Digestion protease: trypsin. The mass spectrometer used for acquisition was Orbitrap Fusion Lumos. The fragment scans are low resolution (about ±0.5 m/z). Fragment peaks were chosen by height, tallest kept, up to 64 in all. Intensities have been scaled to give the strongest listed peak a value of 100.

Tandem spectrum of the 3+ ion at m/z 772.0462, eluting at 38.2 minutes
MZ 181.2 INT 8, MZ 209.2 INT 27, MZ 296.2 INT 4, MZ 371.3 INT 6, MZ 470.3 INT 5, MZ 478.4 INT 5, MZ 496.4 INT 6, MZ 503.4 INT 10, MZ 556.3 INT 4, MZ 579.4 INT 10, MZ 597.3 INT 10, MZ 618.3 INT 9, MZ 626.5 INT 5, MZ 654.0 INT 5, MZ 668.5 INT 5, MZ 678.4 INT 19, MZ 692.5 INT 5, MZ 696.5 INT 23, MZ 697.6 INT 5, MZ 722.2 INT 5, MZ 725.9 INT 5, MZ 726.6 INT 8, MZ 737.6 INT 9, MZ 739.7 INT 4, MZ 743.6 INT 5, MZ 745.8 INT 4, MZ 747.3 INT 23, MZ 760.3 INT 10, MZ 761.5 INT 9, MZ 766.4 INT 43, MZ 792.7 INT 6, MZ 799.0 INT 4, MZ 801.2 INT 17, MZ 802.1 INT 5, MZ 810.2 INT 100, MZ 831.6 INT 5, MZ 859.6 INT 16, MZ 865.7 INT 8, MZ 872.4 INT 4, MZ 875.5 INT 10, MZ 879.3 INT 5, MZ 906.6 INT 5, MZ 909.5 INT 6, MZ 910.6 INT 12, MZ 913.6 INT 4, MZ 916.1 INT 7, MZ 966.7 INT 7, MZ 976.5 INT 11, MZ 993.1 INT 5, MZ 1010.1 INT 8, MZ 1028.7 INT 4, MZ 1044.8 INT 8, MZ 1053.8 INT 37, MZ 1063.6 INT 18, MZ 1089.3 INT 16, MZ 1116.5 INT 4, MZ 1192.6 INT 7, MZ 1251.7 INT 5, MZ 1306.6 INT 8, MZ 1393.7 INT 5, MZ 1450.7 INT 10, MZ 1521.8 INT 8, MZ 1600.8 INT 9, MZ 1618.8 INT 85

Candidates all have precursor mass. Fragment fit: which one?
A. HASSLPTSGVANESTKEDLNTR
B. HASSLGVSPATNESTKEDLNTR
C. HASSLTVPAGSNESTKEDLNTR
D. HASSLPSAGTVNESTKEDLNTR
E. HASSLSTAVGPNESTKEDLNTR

C, sequence HASSLTVPAGSNESTKEDLNTR. In terms of matched b and y ions, the counts are 20 for A, 22 for B, 30 for C, 20 for D and 20 for E.

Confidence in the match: 0.99
Labelled peaks: 181.2 (a2+), 209.2 (b2+), 296.2 (b3+), 496.4 (b5+), 503.4 (y4+), 579.4 (b6-H2O+), 597.3 (b6+), 618.3 (y5+), 626.5 (b13++), 654.0 (y11++), 678.4 (b7-H2O+), 696.5 (b7+), 725.9 (y13++), 747.3 (y6+), 766.4 (precursor-H2O+++), 801.2 (y15-H2O++), 810.2 (y15++), 859.6 (y16++), 875.5 (y7+), 906.6 (b18++), 966.7 (y18++), 976.5 (y8+), 1010.1 (y19++), 1053.8 (y20++), 1063.6 (y9+), 1089.3 (y21++), 1192.6 (y10+), 1251.7 (b13+), 1306.6 (y11+), 1393.7 (y12+), 1450.7 (y13+), 1521.8 (y14+), 1600.8 (y15-H2O+), 1618.8 (y15+)